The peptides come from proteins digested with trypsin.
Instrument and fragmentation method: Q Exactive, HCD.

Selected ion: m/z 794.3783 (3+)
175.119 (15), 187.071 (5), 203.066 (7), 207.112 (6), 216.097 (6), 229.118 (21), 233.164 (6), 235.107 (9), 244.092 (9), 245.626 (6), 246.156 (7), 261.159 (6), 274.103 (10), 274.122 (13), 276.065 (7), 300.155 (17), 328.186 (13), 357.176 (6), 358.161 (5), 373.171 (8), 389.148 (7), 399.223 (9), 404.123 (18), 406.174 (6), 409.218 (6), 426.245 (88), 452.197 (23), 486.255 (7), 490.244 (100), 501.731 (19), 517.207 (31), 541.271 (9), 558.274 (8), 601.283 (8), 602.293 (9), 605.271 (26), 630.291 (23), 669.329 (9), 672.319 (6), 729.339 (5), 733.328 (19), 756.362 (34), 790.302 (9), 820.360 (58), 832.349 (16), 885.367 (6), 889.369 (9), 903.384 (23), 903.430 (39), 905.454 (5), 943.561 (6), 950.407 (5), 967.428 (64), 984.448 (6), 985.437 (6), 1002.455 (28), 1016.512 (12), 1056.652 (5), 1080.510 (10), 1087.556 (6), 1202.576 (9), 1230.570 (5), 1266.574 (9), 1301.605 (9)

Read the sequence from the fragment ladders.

The precursor, m/z 794.3783 with charge state 3+, has neutral mass 2380.113 Da.

y ions in order from the C-terminus, measured from water plus a proton (19.018):
y1 175.119: +156.101 = R
y2 246.156: +71.037 = A
y4 490.244: +244.088 = a mass that would fit D + E, or M(+15.99) + P
y5 605.271: +115.027 = D
y6 733.328: +128.057 = Q
y7 820.360: +87.032 = S
y8 967.428: +147.068 = F
y9 1080.510: +113.082 = L/I
y(n) 1266.574: +186.064 = a mass that would fit W, or A + D, or E + G
Last y ion to MH+: 1114.55 = a stretch of undetermined residues

b-ion ladder, read starting at the N-terminus, from a single proton (1.007):
b2 274.122: +273.115 = a mass that would fit C(+57.02) + L/I, or S + W
b3 389.148: +115.026 = D
b4 517.207: +128.059 = Q
b5 630.291: +113.084 = L/I
b7 832.349: +202.058 = a mass that would fit A + M, or D + S
b8 903.384: +71.035 = A
b9 1002.455: +99.071 = V
b11 1230.570: +228.115 = a mass that would fit D + L/I, or E + V
b12 1301.605: +71.035 = A

Joining the ladders at b 1002.455 and y 1266.574: 113.10 = L/I
Joining the ladders at b 1230.570 and y 1266.574: 115.02 = D

From these steps alone: {273.115}DQL{202.058}AVLDALFSQD{244.088}AR. I and L are not distinguished.

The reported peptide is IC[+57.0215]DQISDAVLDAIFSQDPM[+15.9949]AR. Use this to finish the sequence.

273.115 Da is IC[+57.0215], whose residues add up to 273.115.
202.058 Da is SD, whose residues add up to 202.059.
244.088 Da is PM[+15.9949], whose residues add up to 244.088.
The whole peptide comes to 2380.104 Da, against 2380.113 measured.

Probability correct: 0.99
Interpreted peaks: 490.244 = y4; 426.245 = y4-CH4SO; 967.428 = y8; 820.360 = y7; 903.430 = y8-CH4SO; 756.362 = y7-CH4SO; 517.207 = b4; 1002.455 = b9; 605.271 = y5; 630.291 = b5; 903.384 = b8; 229.118 = internal LD; 733.328 = y6; 404.123 = internal C[+57.0215]DQ; 300.155 = internal LDA; 832.349 = b7; 175.119 = y1; 274.122 = b2; 328.186 = internal VLD; 1016.512 = y9-CH4SO; 1080.510 = y9; 274.103 = internal SDA; 244.092 = internal DQ; 1202.576 = a11; 399.223 = internal DAVL; 602.293 = a5; 669.329 = y6-CH4SO; 235.107 = internal FS; 541.271 = y5-CH4SO; 1301.605 = b12; 1266.574 = y11; 373.171 = internal SDAV; 276.065 = internal C[+57.0215]D; 203.066 = internal SD; 389.148 = b3; 246.156 = y2; 233.164 = internal IF-CO; 261.159 = internal IF; 984.448 = b9-H2O; 245.626 = y4^2; 357.176 = internal DQI; 985.437 = b9-NH3; 216.097 = internal SQ; 1087.556 = y10-CH4SO; 207.112 = internal FS-CO; 187.071 = internal DA; 950.407 = y8-NH3; 1230.570 = b11; 358.161 = y6-H2O^2